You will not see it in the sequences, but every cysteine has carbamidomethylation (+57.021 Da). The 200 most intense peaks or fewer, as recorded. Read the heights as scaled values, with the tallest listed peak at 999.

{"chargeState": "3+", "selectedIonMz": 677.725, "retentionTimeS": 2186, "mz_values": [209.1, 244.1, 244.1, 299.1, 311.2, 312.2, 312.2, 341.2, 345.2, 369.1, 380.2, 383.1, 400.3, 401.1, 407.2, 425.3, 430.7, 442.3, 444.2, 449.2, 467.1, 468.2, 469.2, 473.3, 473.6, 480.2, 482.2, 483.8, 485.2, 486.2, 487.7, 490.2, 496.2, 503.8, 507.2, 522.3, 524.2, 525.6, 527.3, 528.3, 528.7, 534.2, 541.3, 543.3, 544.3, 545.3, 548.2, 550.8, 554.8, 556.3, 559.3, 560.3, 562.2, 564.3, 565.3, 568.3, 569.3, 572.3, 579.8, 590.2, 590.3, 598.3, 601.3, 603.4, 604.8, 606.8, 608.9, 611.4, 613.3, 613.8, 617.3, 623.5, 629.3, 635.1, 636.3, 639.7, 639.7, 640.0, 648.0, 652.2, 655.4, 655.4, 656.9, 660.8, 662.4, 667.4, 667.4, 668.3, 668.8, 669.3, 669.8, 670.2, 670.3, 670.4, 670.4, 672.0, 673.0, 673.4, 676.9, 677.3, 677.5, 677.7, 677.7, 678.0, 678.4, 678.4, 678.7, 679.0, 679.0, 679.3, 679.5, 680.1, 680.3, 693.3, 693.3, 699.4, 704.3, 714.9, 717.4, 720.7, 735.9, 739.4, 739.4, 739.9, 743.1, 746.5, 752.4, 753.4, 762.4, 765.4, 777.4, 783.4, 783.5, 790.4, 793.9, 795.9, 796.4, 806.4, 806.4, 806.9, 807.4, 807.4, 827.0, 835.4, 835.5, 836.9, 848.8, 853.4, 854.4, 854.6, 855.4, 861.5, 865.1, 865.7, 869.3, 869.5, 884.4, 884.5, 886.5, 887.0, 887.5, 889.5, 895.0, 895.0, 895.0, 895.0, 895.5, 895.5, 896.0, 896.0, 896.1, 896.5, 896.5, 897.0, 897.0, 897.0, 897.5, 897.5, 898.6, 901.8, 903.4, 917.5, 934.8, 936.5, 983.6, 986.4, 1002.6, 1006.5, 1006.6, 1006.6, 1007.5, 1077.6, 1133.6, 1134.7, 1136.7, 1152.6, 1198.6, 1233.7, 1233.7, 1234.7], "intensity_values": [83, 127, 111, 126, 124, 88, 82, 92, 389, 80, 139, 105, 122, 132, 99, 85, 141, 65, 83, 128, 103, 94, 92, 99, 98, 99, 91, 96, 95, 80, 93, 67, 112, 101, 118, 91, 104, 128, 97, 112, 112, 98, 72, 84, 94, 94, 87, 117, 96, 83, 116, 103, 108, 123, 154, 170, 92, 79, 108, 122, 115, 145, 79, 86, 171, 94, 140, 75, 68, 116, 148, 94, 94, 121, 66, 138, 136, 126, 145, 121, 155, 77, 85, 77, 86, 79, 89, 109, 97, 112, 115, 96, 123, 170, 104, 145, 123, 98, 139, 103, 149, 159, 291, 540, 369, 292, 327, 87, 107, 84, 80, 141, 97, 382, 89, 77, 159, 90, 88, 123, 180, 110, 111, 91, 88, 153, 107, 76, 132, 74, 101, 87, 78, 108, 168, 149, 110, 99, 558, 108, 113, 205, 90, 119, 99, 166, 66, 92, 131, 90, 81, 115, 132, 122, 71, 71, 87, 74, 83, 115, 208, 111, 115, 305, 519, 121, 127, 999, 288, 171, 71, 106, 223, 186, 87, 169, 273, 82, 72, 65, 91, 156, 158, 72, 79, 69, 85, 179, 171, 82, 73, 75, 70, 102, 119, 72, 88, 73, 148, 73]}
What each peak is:
y3 +PTK	345.2
y5 +GA	473.3
y7 +GY	693.3
y8 +I	806.4
y10 +TV	1006.5
y10++	503.8
y11 +K	1134.7
y12 +V	1233.7
y12++	617.3
y14++ +IM	739.4
y15++ +L	795.9
y17++ +PT	895.5
b6	667.4
b8 +MV	897.5
b11++ +KTV	613.3
a8	869.5
y12 iso1	1234.7
ID: NKPTLIMVKTVIGYGAPTK 0.99
Mods: none; Theoretical neutral mass: 2030.1598 Da; Explained intensity: 15%; Cleavages seen: 11 of 18; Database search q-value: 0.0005

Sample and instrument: Origin (species): Euglena gracilis. Recorded for this sample: strain: NIES-48; material: cells; treatment: anaerobic (sealed, dark, no shaking, 2 days); medium: nitrogen-free modified Cramer-Myers medium pH 3.5; extract: K-epsilon-GG ubiquitin remnant peptide enrichment; method: timsTOF HT, 60 min gradient, DDA. The proteins were cleaved with trypsin. Fragment tolerance: 0.5 m/z.